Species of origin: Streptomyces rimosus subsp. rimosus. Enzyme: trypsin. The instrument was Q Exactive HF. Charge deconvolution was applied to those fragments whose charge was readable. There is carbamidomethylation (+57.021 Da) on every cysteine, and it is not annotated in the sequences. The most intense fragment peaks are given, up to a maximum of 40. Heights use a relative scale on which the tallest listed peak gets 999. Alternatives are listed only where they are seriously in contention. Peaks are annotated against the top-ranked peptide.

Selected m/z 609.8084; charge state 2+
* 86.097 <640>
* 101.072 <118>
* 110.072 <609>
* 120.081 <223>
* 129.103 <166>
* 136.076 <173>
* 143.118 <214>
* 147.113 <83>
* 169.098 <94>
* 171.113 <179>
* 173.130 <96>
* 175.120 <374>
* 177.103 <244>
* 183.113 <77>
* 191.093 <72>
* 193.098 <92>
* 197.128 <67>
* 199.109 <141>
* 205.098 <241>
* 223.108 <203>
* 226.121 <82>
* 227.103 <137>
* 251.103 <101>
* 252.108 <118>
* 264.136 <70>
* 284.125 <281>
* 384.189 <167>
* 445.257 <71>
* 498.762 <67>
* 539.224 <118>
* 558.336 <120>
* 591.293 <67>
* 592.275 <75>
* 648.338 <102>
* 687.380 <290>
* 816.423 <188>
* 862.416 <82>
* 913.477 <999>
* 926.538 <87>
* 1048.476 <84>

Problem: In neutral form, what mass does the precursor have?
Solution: M = (m/z − 1.00728) × 2 = 1217.602 Da.

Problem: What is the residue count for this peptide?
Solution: The peptide is 11 residues long.

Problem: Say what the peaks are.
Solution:
- y1 +R, 175.120
- y4 +QAA, 445.257
- y5 +L, 558.336
- y6 +E, 687.380
- y7 +E, 816.423
- y8 +P, 913.477
- b2 +GF, 205.098
- y9-H2O(2+), 498.762
- a2, 177.103
- internal-TP-CO, 171.113
- internal-TP, 199.109
- internal-PE, 227.103
- imm(L/I), 86.097
- imm(Q), 101.072
- imm(F), 120.081

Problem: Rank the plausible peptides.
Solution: GFTPEELQAAR (confident, 99%)

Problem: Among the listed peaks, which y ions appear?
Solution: y1, y4, y5, y6, y7 and y8.

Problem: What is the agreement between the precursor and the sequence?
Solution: We calculate m/z 609.8093, so the error is -1.5 ppm.

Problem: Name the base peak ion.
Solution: Peak m/z 913.477 -> y8: the last 8 residues (PEELQAAR), charge 1+.